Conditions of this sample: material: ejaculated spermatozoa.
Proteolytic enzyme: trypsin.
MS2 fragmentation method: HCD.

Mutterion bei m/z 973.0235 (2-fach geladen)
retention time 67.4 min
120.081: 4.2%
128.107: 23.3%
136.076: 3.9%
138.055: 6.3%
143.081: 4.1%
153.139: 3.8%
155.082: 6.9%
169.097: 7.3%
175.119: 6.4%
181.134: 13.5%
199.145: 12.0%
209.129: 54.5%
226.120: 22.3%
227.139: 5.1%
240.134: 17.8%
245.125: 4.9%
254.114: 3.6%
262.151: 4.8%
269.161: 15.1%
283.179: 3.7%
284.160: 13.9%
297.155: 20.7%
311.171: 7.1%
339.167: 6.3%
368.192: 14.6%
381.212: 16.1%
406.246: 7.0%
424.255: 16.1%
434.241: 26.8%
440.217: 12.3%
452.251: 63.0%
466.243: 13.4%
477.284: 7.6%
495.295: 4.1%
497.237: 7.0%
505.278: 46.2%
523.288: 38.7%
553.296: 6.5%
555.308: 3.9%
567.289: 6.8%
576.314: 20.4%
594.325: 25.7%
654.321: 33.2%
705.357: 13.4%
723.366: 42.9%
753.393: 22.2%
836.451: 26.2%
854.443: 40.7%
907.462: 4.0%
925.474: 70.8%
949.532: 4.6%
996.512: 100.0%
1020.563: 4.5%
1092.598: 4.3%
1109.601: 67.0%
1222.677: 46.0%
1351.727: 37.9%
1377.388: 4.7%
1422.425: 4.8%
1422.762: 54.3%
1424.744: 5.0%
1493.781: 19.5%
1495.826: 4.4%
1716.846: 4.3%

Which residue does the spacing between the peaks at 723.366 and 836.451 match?
The two peaks differ by 113.085; this matches leucine or isoleucine (L/I), residue mass 113.084.

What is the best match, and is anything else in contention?
(ac)-LAGPAAAELLAATVSTGFSR (confidence 99%)

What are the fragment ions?
* 120.081 = F immonium
* 128.107 = a1
* 143.081 = int. AA
* 155.082 = int. GP
* 169.097 = int. PA
* 175.119 = y1
* 199.145 = a2
* 209.129 = b2-H2O
* 226.120 = int. AGP
* 227.139 = b2
* 240.134 = int. PAA
* 245.125 = y2-NH3
* 262.151 = y2
* 284.160 = b3
* 297.155 = int. AGPA
* 311.171 = int. PAAA
* 381.212 = b4
* 424.255 = a5
* 434.241 = b5-H2O
* 440.217 = int. PAAAE
* 452.251 = b5
* 466.243 = y4
* 495.295 = a6
* 505.278 = b6-H2O
* 523.288 = b6
* 553.296 = int. PAAAEL
* 567.289 = y5
* 576.314 = b7-H2O
* 594.325 = b7
* 654.321 = y6
* 705.357 = b8-H2O
* 723.366 = b8
* 753.393 = y7
* 836.451 = b9
* 854.443 = y8
* 907.462 = y9-H2O
* 925.474 = y9
* 949.532 = b10
* 996.512 = y10
* 1109.601 = y11
* 1222.677 = y12
* 1351.727 = y13
* 1422.762 = y14

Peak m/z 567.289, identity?
mz=567.289; ion=y5; description=the last 5 residues (TGFSR), charge 1+

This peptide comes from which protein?
Protein MENT (MENT, Q9BUN1), residues 77 to 96.

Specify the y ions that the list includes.
y1, y2, y4, y5, y6, y7, y8, y9, y10, y11, y12, y13 and y14.